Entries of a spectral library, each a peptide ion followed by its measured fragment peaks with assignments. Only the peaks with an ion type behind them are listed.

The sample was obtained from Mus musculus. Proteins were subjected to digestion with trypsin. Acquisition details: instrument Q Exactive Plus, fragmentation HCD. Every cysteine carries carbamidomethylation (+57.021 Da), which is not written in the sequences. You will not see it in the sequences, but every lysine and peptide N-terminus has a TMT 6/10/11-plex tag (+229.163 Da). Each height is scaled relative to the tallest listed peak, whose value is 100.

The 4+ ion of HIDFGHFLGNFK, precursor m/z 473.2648
110.071 73 "imm H"
120.081 100 "imm F"
167.092 10 "int. GH-CO"
184.118 4 "b1²⁺"
195.087 3 "int. GH"
230.169 33 "tag ion"
233.164 2 "int. FL-CO"
257.139 2 "int. HF-CO"
261.158 1 "int. FL"
262.174 2 "y2²⁺"
285.133 2 "int. HF"
298.173 9 "b3²⁺"
312.833 2 "b6³⁺"
339.233 5 "a1"
342.155 5 "int. FGH"
367.228 23 "b1"
371.706 1 "b4²⁺"
376.274 43 "y1"
400.217 6 "b5²⁺"
457.184 2 "int. DFGH"
468.747 31 "b6²⁺"
480.312 4 "b2"
523.342 12 "y2"
542.280 5 "b7²⁺"
595.338 19 "b3"
620.356 1 "y3-NH3"
627.331 2 "b9²⁺"
637.386 3 "y3"
677.380 10 "y4-NH3"
694.406 9 "y4"
742.405 7 "b4"
771.429 1 "a5"
790.461 3 "y5-NH3"
799.427 33 "b5"
807.490 2 "y5"
936.485 2 "b6"
Posterior probability: 0.99

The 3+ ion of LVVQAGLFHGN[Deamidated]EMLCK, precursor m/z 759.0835
101.071 17 "imm Q"
102.055 10 "imm E"
110.071 67 "imm H"
120.081 38 "imm F"
230.169 100 "tag ion"
242.149 7 "int. AGL"
343.253 16 "b1"
376.274 51 "y1"
442.321 14 "b2"
536.305 16 "y2"
541.389 10 "b3"
609.792 6 "y8²⁺"
649.389 11 "y3"
669.447 11 "b4"
740.484 7 "b5"
780.427 6 "y4"
797.505 22 "b6"
910.589 13 "b7"
1057.657 8 "b8"
1081.517 13 "y7"
Posterior probability: 0.90